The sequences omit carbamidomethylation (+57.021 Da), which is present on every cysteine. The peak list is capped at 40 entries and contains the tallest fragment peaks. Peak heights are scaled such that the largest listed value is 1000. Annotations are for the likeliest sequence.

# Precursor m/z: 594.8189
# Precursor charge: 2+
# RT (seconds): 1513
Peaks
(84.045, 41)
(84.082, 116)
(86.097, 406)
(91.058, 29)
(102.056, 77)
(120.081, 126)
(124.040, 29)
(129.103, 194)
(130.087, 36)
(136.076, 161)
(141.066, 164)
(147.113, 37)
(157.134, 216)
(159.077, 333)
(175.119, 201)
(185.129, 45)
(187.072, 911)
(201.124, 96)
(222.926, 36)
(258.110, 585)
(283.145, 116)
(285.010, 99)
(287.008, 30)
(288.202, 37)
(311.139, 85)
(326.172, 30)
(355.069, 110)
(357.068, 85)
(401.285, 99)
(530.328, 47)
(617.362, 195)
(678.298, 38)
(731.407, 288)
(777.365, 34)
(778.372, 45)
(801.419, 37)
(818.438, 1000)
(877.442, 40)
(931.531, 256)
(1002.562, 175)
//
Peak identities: 175.12 = y1, 288.20 = y2, 401.29 = y3, 530.33 = y4, 617.36 = y5, 731.41 = y6, 818.44 = y7, 931.53 = y8, 1002.56 = y9, 187.07 = b2, 258.11 = b3, 801.42 = y7-17, 159.08 = a2, 157.13 = internal AL-28, 185.13 = internal AL, 201.12 = internal LS, 84.05 = imm E-18, 86.10 = imm L/I, 102.06 = imm E
Ranking:
#1 GEALSNSELIR, 0.99
PTMs: none | Molecular formula: C49H85N15O19 | Monoisotopic mass: 1187.6146 Da | Precursor error: +7.3 ppm | Matched intensity: 75% | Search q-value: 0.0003 | Protein: Ubiquitin carboxyl-terminal hydrolase (SMACR_02561, A0A8S8ZF61) | Protein's organism: Sordaria macrospora | Neutral mass: 1187.623 Da | Stretches of unproven order: G1-E2

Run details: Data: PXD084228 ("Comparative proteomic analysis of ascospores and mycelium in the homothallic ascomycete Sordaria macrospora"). Sampled organism(s): Sordaria macrospora. Protein digestion was performed with trypsin. Instrument: Q Exactive HF (fragmentation by HCD).